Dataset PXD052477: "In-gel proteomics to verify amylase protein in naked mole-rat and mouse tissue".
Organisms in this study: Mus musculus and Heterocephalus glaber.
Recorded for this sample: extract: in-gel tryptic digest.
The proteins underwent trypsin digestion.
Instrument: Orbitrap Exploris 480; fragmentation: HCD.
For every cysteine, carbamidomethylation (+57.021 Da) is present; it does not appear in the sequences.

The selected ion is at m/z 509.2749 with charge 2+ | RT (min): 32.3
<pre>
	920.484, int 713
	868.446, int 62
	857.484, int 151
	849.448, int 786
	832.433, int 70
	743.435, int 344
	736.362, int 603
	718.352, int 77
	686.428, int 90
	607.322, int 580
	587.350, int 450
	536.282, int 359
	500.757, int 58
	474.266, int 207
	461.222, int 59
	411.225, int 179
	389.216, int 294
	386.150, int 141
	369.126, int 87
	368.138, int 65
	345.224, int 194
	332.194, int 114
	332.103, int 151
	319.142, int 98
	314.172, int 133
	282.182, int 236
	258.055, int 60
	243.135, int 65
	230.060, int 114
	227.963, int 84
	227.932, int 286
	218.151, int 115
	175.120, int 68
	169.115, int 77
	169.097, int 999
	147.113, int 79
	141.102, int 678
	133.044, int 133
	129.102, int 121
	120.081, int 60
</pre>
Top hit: PALEAFGNAK, probability 99%
Formula: C46H72N12O14
Calculated monoisotopic mass: 1016.5291 Da
Cleavages seen: 9 of 9
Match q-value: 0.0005
Observed mass: 1016.535 Da
Stretches of unproven order: none
Ions assigned:
b2: 169.097
y8: 849.448
y9: 920.484
a2: 141.102
y7: 736.362
y6: 607.322
y5: 536.282
y4: 389.216
b3: 282.182
b4: 411.225
int(ALE): 314.172
y1-H2O: 129.102
y2: 218.151
y3: 332.194
int(FGN): 319.142
y1: 147.113
y7-H2O: 718.352
int(LE): 243.135
imm F: 120.081
parent-NH3^2: 500.757